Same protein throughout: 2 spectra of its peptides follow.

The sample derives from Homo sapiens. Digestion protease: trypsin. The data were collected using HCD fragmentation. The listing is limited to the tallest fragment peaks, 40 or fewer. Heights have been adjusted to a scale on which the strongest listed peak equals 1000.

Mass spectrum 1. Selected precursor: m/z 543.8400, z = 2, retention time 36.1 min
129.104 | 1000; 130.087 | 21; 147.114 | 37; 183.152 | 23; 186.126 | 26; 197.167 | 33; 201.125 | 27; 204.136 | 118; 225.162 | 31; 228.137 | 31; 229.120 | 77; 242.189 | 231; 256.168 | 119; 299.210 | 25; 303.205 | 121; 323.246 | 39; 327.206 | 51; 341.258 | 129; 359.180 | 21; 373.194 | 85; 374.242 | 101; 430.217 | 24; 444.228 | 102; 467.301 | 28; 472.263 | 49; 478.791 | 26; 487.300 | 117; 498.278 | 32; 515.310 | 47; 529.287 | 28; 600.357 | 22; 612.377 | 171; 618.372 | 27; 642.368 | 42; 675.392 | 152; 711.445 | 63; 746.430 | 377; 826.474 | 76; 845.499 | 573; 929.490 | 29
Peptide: LKVAGMLAVGK 99%
What each peak is:
- 147.114: y1
- 204.136: y2
- 303.205: y3
- 374.242: y4
- 618.372: y6
- 675.392: y7
- 746.430: y8
- 845.499: y9
- 487.300: y10^2
- 242.189: b2
- 341.258: b3
- 600.357: b6
- 129.104: y1-18
- 130.087: y1-17
- 186.126: y2-18
- 478.791: y10-17^2
- 225.162: b2-17
- 323.246: b3-18
- 228.137: internal VAG
- 299.210: internal KVA
- 359.180: internal VAGM
- 373.194: internal AGML

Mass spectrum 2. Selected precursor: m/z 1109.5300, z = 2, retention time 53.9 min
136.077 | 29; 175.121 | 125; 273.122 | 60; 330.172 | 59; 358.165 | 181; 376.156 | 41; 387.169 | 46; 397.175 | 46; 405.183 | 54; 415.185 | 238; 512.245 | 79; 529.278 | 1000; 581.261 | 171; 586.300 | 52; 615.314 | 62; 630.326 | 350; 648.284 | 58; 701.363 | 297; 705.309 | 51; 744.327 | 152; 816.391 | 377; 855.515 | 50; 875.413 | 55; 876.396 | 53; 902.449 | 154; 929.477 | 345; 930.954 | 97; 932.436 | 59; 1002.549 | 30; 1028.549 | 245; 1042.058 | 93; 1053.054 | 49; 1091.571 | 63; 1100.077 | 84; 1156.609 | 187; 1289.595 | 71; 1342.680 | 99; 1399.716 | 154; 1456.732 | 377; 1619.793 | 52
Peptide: (ac)-SDLGPSYGGWQVLDATPQER 99%
What each peak is:
- 175.121: y1
- 529.278: y4
- 630.326: y5
- 701.363: y6
- 816.391: y7
- 929.477: y8
- 1028.549: y9
- 1156.609: y10
- 1342.680: y11
- 1399.716: y12
- 1456.732: y13
- 1619.793: y14
- 902.449: y16^2
- 930.954: y17^2
- 358.165: b3
- 415.185: b4
- 512.245: b5
- 1289.595: b12
- 397.175: b4-18
- 581.261: b6-18
- 744.327: b7-18
- 330.172: a3
- 405.183: internal GPSY
- 648.284: internal PSYGGW
- 136.077: imm. Y

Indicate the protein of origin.
Protein-glutamine gamma-glutamyltransferase E (TGM3, Q08188).

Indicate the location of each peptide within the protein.
SDLGPSYGGWQVLDATPQER (341-360), LKVAGMLAVGK (487-497).

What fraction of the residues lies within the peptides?
31 of the 693 residues, or 4%.